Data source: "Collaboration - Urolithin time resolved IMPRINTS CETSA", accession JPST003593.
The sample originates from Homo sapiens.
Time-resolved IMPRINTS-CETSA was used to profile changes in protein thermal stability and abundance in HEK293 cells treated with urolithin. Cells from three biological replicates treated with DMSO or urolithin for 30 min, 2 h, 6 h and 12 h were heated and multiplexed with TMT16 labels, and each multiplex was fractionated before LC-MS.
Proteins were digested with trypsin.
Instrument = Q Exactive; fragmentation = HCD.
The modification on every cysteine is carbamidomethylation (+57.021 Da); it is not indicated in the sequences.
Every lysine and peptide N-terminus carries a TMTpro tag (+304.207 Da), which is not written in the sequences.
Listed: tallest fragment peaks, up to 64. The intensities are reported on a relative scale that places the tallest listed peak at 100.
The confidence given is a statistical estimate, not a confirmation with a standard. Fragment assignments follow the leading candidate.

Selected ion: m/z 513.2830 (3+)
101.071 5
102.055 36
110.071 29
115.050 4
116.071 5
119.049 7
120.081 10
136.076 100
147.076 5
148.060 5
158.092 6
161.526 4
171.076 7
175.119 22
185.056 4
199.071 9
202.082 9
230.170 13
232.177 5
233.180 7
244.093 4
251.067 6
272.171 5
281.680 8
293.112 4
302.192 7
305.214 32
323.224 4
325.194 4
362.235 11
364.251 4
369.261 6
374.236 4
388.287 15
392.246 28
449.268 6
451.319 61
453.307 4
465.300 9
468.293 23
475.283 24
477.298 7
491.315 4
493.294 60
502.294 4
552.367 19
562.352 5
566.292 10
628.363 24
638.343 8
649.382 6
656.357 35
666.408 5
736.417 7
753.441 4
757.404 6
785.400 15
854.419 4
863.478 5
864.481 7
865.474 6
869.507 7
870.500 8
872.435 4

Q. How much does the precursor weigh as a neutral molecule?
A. Neutral mass: 1536.827 Da; formula: (m/z − 1.00728) × 3.

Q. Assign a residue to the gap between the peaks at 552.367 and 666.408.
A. It works out to 114.041, which fits asparagine (N) (residue mass 114.043).

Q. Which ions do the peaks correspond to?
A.
451.319	y1
552.367	y2
666.408	y3
753.441	y4
392.246	b1
493.294	b2
656.357	b3
785.400	b4
872.435	b5
649.382	y3-NH3
325.194	y3-NH3^2
736.417	y4-NH3
864.481	y5-H2O
475.283	b2-H2O
638.343	b3-H2O
854.419	b5-H2O
364.251	a1
465.300	a2
628.363	a3
757.404	a4
202.082	int SN
293.112	int YE
102.055	immonium E
136.076	immonium Y
305.214	whole tag

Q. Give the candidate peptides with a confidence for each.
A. STYESNTK (99%)

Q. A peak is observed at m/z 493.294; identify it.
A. The peak at m/z 493.294 comes from b2, that is, the first 2 residues (ST), charge 1+.

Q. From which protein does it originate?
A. Cytotoxic granule associated RNA binding protein TIA1 (TIA1, P31483), residues 191 to 198.